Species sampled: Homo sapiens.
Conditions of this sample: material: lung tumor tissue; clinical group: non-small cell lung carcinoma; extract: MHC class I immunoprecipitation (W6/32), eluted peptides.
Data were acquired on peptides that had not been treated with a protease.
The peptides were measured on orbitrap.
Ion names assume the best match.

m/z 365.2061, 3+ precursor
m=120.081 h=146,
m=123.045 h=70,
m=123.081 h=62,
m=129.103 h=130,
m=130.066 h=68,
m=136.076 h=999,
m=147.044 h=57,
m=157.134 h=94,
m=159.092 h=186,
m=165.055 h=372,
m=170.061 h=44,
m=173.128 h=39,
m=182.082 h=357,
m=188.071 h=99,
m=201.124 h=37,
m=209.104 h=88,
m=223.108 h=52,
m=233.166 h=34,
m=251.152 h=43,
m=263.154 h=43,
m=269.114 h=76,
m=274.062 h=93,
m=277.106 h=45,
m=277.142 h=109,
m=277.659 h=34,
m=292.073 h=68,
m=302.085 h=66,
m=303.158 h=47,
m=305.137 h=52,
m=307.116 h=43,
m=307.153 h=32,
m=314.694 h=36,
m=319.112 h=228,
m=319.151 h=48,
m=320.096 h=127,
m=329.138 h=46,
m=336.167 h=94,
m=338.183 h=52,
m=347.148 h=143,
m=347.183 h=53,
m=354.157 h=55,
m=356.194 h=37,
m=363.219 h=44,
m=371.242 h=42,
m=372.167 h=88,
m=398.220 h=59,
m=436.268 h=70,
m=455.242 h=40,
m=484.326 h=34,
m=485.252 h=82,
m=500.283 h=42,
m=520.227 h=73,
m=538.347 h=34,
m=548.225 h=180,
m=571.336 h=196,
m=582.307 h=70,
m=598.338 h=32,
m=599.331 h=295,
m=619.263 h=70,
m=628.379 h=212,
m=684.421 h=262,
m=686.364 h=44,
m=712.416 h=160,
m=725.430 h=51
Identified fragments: y1 +Y = 182.082, y2 +S = 269.114, b4 = 436.268, b5 +Y = 599.331, b6 +I = 712.416, b5-NH3 = 582.307, a5 = 571.336, a6 = 684.421, int. HAY = 372.167, int. HAYI = 485.252, imm. Y = 136.076
Best hit: KVHAYIISY (confidence 99%)
Mods: none
Elemental formula: C53H80N12O13
Mass error: -0.3 ppm
Matched intensity: 39%
Bonds covered: 5 of 8
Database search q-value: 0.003
Organism: Homo sapiens
Observed mass: 1092.596 Da